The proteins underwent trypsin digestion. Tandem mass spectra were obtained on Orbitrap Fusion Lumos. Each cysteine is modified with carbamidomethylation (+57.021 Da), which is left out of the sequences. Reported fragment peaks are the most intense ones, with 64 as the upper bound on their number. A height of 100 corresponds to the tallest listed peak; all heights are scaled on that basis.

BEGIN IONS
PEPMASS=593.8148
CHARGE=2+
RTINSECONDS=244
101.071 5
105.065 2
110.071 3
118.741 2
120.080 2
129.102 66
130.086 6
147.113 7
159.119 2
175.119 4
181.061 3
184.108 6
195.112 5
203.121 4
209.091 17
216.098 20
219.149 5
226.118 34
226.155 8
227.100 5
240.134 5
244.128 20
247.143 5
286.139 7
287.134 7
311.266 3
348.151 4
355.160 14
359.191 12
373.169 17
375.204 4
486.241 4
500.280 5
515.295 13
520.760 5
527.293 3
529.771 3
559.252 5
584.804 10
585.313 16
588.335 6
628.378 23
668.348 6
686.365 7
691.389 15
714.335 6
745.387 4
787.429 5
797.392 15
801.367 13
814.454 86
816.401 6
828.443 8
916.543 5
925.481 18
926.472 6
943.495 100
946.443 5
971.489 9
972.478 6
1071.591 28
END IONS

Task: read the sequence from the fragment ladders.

A precursor at m/z 593.8148 with charge 2+ means a neutral mass of 1185.615 Da.

y-ion series, C-terminus onward, starting at 19.018 (water plus a proton):
y1 147.113: +128.095 = K
y3 359.191: +212.078 = a gap that fits D + P (order open)
y4 515.295: +156.104 = R
y5 628.378: +113.083 = L/I
y6 814.454: +186.076 = W
y7 943.495: +129.041 = E
y8 1071.591: +128.096 = K
Final y -> MH+: 115.03 = D

b ladder (N-terminus first), start = proton (1.007):
b2 244.128: +243.121 = a gap that fits D + K, or G + W, or R + S (order open)
b3 373.169: +129.041 = E
b4 559.252: +186.083 = W
b6 828.443: +269.191 = a gap that fits L/I + R (order open)
b7 925.481: +97.038 = P
What remains between the final b ion and the whole peptide (MH+, less water)? 243.13 = a gap that fits D + K, or R + S (order open)

Across the two ladders, b 925.481 to the complement of y 147.113: 115.04 = D

Peptide matched to the spectrum: DKEWIRPDK, computed mass 1185.614 Da. The ladders do not distinguish L from I.

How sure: very high
Peak identities: 147.113: y1 | 359.191: y3 | 515.295: y4 | 628.378: y5 | 814.454: y6 | 943.495: y7 | 1071.591: y8 | 244.128: b2 | 373.169: b3 | 559.252: b4 | 828.443: b6 | 925.481: b7 | 520.760: b8^2+ | 129.102: y1-18 | 130.086: y1-17 | 926.472: y7-17 | 527.293: y8-18^2+ | 226.118: b2-18 | 227.100: b2-17 | 355.160: b3-18 | 584.804: prec-18^2+ | 585.313: EWIR internal